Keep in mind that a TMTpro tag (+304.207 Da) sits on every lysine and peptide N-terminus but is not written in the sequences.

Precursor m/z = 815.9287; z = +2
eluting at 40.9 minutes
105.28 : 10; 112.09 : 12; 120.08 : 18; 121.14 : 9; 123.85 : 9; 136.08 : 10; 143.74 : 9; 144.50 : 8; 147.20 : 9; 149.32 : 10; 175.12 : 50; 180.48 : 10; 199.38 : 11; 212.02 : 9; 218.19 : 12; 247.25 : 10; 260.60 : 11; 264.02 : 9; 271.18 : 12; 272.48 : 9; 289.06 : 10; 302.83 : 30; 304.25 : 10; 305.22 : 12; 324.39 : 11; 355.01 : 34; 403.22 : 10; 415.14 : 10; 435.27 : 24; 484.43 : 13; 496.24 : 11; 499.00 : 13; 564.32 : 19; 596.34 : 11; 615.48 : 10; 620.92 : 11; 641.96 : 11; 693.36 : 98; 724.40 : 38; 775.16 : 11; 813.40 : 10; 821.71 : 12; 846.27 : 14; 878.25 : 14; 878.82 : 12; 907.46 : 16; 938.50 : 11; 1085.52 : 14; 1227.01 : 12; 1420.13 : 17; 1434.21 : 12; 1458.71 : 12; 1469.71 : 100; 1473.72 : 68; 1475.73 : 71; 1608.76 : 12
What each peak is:
175.12 → y_1
435.27 → y_3
564.32 → y_4
693.36 → y_5
907.46 → y_7
596.34 → b_2
724.40 → b_3
938.50 → b_5
271.18 → y_2-17
112.09 → R-17 immonium
120.08 → F immonium
136.08 → Y immonium
305.22 → whole tag
Call: YQQVDEEFLR (high)
Modifications: only the fixed ones
Elemental formula: C67[13C]7H112N16[15N]2O23
Calculated monoisotopic mass: 1629.8323 Da
Mass error: +6.4 ppm
Matched intensity: 31%
Protein's organism: Mus musculus

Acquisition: Taxonomy: Mus musculus. Sample details: run type: fraction series; material: white adipose tissue; fraction: basic pH reverse phase fraction 19. The digesting enzyme was trypsin. Spectra from Q Exactive HF, fragmentation method HCD.